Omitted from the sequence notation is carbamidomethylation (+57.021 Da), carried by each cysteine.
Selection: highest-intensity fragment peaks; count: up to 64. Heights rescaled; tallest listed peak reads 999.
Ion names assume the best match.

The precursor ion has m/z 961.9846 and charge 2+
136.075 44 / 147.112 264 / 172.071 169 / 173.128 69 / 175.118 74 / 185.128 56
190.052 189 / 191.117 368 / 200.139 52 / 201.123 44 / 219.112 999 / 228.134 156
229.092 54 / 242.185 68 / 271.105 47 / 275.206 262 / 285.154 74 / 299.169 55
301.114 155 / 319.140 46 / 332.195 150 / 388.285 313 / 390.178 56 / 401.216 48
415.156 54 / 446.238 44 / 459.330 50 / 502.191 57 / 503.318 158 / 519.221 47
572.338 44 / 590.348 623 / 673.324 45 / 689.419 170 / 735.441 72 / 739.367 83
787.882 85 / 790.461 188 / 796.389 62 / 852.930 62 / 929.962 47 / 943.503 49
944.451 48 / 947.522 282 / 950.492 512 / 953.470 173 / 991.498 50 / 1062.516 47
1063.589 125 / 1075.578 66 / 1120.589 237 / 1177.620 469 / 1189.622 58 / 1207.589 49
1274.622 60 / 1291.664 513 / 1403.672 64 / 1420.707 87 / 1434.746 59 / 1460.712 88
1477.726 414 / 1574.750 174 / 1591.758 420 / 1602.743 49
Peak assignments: 147.112 [y1 +K]; 275.206 [y2 +K]; 503.318 [y4 +DL]; 590.348 [y5 +S]; 689.419 [y6 +V]; 790.461 [y7 +T]; 950.492 [y8 +C]; 1120.589 [y10 +GI]; 1177.620 [y11 +G]; 1291.664 [y12 +N]; 1420.707 [y13 +E]; 1477.726 [y14 +G]; 739.367 [y14^2+]; 1591.758 [y15 +N]; 796.389 [y15^2+]; 852.930 [y16^2+ +I]; 219.112 [b2 +FA]; 332.195 [b3 +I]; 446.238 [b4 +N]; 572.338 [y5-18]; 1403.672 [y13-17]; 1460.712 [y14-17]; 1574.750 [y15-17]; 787.882 [y15-17^2+]; 191.117 [a2]; 953.470 [parent-17^2+]; 172.071 [NG internal]; 173.128 [TV-28 internal]; 185.128 [AI internal]; 200.139 [IN-28 internal]; 201.123 [TV internal]; 228.134 [IN internal]; 229.092 [NGG internal]; 242.185 [LK internal]; 285.154 [ING internal]; 299.169 [AIN internal]; 301.114 [NGE internal]; 415.156 [NGEN internal]
Hits:
  FAINGENGGICTVSDLKK, probability 0.99
PTMs: only the fixed ones; Share of listed intensity explained: 79%; Bond coverage: 14 of 17; Organism: Phaeodactylum tricornutum; Observed mass: 1921.955 Da; Order not shown by the fragments: F1-A2, G9-I10, D15-L16

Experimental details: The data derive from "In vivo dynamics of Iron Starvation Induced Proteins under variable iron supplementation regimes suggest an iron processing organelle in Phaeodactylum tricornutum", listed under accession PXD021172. The sample derives from Phaeodactylum tricornutum. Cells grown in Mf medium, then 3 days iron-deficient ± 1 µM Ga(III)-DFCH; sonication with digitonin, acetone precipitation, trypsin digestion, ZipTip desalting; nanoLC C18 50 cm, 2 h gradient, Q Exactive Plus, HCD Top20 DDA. Sample details: material: cells. Proteins were subjected to digestion with trypsin. The instrument in this experiment was Q Exactive Plus.